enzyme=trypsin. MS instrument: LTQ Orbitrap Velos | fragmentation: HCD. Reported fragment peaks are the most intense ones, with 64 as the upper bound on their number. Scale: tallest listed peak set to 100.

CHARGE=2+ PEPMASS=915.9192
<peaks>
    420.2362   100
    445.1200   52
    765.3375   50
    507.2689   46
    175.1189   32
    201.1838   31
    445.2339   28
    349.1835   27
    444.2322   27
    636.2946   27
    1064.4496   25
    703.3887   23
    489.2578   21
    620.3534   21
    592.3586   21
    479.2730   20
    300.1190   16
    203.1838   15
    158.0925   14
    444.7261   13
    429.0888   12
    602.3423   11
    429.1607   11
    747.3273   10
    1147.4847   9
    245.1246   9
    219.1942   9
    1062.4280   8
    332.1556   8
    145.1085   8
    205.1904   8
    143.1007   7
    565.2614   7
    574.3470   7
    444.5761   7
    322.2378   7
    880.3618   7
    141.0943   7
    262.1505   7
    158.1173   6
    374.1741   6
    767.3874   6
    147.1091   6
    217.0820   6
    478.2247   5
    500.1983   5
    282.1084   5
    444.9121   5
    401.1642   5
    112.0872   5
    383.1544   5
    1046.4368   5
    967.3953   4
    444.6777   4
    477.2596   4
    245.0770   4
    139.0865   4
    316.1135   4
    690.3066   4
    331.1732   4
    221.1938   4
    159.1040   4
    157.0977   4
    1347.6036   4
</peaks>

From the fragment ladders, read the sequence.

From precursor m/z 915.9192 and charge 2+, the neutral mass comes to 1829.824 Da.

Stepping through the y ions from the C-terminus, beginning from water plus a proton (19.018):
y1 175.1189: +156.1011 = R
y2 262.1505: +87.0316 = S
y3 349.1835: +87.0330 = S
y4 478.2247: +129.0412 = E
y5 565.2614: +87.0367 = S
y6 636.2946: +71.0332 = A
y7 765.3375: +129.0429 = E
y8 880.3618: +115.0243 = D
y9 967.3953: +87.0335 = S
y10 1064.4496: +97.0543 = P
The last y ion falls 766.38 short of MH+, which corresponds to an unresolved gap

The b series is read from the N-terminus and starts from a proton (1.007):
b1 420.2362: +419.2289 = D with the terminal +304.21
b2 507.2689: +87.0327 = S
b3 620.3534: +113.0845 = L/I
b4 767.3874: +147.0340 = M(+15.99)

The matched peptide is (itraq8)-DSLM(ox)PSDEASESSR, calculated mass 1829.826 Da. The mass differences alone cannot distinguish L from I.

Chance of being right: 99%
Identified fragments: {"175.1189": "y1", "262.1505": "y2", "349.1835": "y3", "478.2247": "y4", "565.2614": "y5", "636.2946": "y6", "765.3375": "y7", "880.3618": "y8", "967.3953": "y9", "1064.4496": "y10", "420.2362": "b1", "507.2689": "b2", "620.3534": "b3", "767.3874": "b4", "158.0925": "y1-NH3", "245.1246": "y2-NH3", "331.1732": "y3-H2O", "332.1556": "y3-NH3", "747.3273": "y7-H2O", "1046.4368": "y10-H2O", "1147.4847": "y11-CH4SO", "1347.6036": "y13-CH4SO", "489.2578": "b2-H2O", "602.3423": "b3-H2O", "703.3887": "b4-CH4SO", "479.2730": "a2", "592.3586": "a3", "217.0820": "internal SE", "245.0770": "internal DE", "282.1084": "internal PSD-H2O", "300.1190": "internal PSD", "316.1135": "internal DEA", "429.1607": "internal PSDE", "500.1983": "internal PSDEA", "112.0872": "immonium R-NH3"}